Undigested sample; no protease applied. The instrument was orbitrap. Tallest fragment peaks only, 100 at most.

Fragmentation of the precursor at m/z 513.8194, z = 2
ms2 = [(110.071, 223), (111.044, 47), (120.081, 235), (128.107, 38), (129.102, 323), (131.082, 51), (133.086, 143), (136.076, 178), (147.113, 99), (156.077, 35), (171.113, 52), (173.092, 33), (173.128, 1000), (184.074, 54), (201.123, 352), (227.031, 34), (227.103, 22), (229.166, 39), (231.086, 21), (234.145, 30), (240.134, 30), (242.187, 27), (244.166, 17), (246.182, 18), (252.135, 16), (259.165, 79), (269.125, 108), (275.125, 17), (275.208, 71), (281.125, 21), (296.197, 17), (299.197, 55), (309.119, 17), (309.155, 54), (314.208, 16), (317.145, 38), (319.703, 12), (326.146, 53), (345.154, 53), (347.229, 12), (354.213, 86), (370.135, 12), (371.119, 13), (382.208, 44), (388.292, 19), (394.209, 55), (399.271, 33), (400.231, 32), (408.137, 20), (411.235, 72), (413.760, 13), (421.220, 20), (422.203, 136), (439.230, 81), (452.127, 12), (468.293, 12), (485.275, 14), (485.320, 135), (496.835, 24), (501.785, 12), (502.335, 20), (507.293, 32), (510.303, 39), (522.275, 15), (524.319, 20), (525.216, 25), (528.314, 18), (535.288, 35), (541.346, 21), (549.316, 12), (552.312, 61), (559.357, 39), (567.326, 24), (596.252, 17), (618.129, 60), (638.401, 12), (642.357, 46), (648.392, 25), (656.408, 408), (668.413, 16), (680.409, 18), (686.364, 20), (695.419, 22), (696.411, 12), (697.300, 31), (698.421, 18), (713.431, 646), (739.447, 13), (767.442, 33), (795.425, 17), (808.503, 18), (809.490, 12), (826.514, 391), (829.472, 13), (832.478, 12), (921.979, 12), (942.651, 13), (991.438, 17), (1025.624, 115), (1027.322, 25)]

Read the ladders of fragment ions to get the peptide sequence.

The 2+ precursor ion, m/z 513.8194, has neutral mass 1025.624 Da.

y ions, from the C-terminus, starting at water plus a proton (19.018):
y1 147.113: +128.095 = K
y2 275.208: +128.095 = K
y3 388.292: +113.084 = L/I
y4 502.335: +114.043 = N
y5 559.357: +57.022 = G
y6 656.408: +97.051 = P
y7 713.431: +57.023 = G
y8 826.514: +113.083 = L/I
Difference between MH+ and the last y ion: 200.12 = a gap, perhaps L/I + S, or T + V

Start at 1.007 (a proton) and follow the b series from the N-terminus:
b2 201.123: +200.116 = a gap, perhaps L/I + S, or T + V
b3 314.208: +113.085 = L/I

These steps get as far as [200.116]LGPGNLKK, leaving the gaps open. Leu and Ile weigh the same, so both are written L.

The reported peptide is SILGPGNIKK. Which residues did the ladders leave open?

200.116 Da is SI, whose residues add up to 200.116.
Calculated mass 1025.623 Da; observed 1025.624 Da.

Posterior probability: 99%
Interpreted peaks: y1-H2O (129.102); y1 (147.113); int LG (171.113); a2 (173.128); b2 (201.123); int IK (242.187); int PGN (269.125); y2 (275.208); b3-H2O (296.197); b3 (314.208); int GPGN (326.146); int PGNI (382.208); y3 (388.292); y8²⁺ (413.760); y4 (502.335); b6-H2O (507.293); int PGNIK (510.303); y5 (559.357); y6 (656.408); y7 (713.431); y8-NH3 (809.490); y8 (826.514)